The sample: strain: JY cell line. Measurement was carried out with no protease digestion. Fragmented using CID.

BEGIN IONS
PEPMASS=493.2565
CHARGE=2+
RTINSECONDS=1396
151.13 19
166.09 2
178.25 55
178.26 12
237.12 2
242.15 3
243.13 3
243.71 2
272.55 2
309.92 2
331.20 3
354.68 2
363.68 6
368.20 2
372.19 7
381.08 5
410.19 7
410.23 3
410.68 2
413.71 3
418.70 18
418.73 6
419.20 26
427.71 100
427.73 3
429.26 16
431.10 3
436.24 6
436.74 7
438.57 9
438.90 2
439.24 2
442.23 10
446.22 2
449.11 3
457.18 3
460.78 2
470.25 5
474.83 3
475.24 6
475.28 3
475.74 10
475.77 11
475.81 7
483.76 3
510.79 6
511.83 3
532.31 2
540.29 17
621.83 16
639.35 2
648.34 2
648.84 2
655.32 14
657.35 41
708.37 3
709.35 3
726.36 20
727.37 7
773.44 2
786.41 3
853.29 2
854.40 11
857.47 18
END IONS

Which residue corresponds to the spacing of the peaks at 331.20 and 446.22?
The peaks are 115.02 apart, matching aspartate (D) with residue mass 115.03.

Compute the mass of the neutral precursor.
In daltons, 984.498, from (m/z − 1.00728) × 2.

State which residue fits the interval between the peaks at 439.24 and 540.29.
Between the peaks lies a gap of 101.05, matching threonine (T), for which the residue mass is 101.05.

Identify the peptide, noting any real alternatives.
1) NPRATDAQL 0.99

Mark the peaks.
242.15 [y(2)-H2O], 243.13 [y(2)-NH3], 331.20 [y(3)], 354.68 [b(7)-H2O^2], 363.68 [b(7)^2], 368.20 [b(3)], 418.70 [b(8)-H2O^2], 419.20 [b(8)-NH3^2], 427.71 [b(8)^2], 436.24 [y(8)^2], 439.24 [b(4)], 446.22 [y(4)], 540.29 [b(5)], 655.32 [b(6)], 726.36 [b(7)], 854.40 [b(8)]

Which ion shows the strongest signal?
The peak at m/z 427.71 belongs to b(8)^2, i.e. the first 8 residues (NPRATDAQ), charge 2+.

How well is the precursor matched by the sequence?
The calculated value is m/z 493.2567, and the resulting error is -0.4 ppm.